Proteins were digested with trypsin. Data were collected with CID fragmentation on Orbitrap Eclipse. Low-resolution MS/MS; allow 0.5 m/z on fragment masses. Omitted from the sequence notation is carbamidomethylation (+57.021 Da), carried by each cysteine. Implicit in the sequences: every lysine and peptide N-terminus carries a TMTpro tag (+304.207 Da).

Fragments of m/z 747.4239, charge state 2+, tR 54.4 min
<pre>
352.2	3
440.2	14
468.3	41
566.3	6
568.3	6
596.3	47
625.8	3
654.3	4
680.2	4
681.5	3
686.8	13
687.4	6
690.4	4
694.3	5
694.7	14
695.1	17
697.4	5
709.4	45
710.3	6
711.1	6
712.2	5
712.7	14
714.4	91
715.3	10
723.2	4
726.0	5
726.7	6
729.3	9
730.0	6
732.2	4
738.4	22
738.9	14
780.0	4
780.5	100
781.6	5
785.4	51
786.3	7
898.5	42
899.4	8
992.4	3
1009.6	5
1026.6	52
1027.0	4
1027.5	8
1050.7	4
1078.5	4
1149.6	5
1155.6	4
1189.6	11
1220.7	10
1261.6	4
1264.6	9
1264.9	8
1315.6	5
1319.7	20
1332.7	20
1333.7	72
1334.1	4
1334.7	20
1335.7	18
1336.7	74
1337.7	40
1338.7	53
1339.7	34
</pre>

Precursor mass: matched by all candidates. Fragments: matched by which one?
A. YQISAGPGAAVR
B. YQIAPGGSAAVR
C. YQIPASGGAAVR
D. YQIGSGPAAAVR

Answer: B
Compare the matched b and y ions: 10 for A, 12 for B, 10 for C and 10 for D.

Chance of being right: 99%
Labelled peaks: a1+ at 440.2; b1+ at 468.3; a2+ at 568.3; b2+ at 596.3; y8-NH3+ at 697.4; b3+ at 709.4; b3+ M+1 at 710.3; y8+ at 714.4; y8+ M+1 at 715.3; p-H2O++ at 738.4; b4+ at 780.5; b4+ M+1 at 781.6; y9+ at 785.4; y9+ M+1 at 786.3; y10+ at 898.5; y10+ M+1 at 899.4; y11-NH3+ at 1009.6; y11+ at 1026.6; a8+ at 1050.7; b8+ at 1078.5; b9+ at 1149.6; b10+ at 1220.7; b11+ at 1319.7